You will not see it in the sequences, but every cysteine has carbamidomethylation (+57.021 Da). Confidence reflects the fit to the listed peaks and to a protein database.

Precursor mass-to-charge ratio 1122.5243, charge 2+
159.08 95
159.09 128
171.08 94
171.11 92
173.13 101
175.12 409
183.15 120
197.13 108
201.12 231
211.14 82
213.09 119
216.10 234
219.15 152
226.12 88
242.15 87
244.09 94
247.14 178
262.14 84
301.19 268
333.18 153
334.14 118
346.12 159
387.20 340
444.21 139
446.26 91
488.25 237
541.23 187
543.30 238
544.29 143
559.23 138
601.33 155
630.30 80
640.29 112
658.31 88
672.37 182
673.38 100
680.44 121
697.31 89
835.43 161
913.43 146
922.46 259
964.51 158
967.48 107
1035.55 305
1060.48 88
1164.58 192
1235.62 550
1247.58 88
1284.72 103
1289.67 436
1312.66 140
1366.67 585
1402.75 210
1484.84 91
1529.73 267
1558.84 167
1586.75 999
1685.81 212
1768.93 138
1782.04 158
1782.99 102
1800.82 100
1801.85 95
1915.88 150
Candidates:
1. TGGIDDVGYMAELSYALTPDR (confident)
Mods: none | Formula: C97H150N24O35S | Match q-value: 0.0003
Assignments: b2 = 159.08, internal GI = 171.11, internal LS-CO = 173.13, y1 = 175.12, internal LS = 201.12, internal PD = 213.09, b3 = 216.10, y3 = 387.20, b5 = 444.21, y4 = 488.25, b6-H2O = 541.23, b6 = 559.23, y5 = 601.33, a7 = 630.30, b7-H2O = 640.29, b7 = 658.31, y6 = 672.37, b8-H2O = 697.31, y7 = 835.43, y8 = 922.46, y9 = 1035.55, y10 = 1164.58, y11 = 1235.62, y12 = 1366.67, y13 = 1529.73, y14 = 1586.75, y15 = 1685.81, y17 = 1915.88

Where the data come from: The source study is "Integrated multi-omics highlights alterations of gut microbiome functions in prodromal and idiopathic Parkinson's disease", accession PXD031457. Conditions of this sample: organism: human gut metagenome; material: feces. Protease used: trypsin. MS used: Q Exactive HF.